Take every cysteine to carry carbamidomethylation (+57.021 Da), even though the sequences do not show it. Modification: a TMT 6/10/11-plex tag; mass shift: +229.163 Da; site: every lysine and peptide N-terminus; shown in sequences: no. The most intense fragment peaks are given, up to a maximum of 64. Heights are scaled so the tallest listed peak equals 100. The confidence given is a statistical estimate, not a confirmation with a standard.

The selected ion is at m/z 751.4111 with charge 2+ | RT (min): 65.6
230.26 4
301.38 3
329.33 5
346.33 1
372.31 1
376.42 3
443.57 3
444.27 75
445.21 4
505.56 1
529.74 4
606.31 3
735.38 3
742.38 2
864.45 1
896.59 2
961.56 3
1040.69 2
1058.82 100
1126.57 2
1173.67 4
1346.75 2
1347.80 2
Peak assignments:
- y1, 376.42
- y3, 606.31
- y4, 735.38
- y6, 961.56
- y7, 1058.82
- y7++, 529.74
- y8, 1173.67
- b1, 329.33
- b2, 444.27
- b6, 896.59
- b8, 1126.57
- y7-H2O, 1040.69
- a1, 301.38
- precursor-H2O++, 742.38
- b2 iso1, 445.21
Candidate peptides: {"VDPPQ[Deamidated]ETEK": "near certain"}
Chemical formula: C60[13C]8H110N12[15N]2O23; Monoisotopic mass: 1500.8077 Da; Precursor mass error: -0.1 ppm; Intensity explained: 93%; Neutral mass: 1500.808 Da; Stretches of unproven order: P4-Q5, T7-E8

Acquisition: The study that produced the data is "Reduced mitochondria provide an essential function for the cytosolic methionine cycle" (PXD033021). The sample was prepared from Paratrimastix pyriformis. Sample conditions: material: cells; tmt channels: differential centrifugation subcellular fractions (LOPIT). Digestion was done with trypsin. Instrument: Orbitrap Fusion, CID. Expect fragment mass errors of up to 0.5 m/z.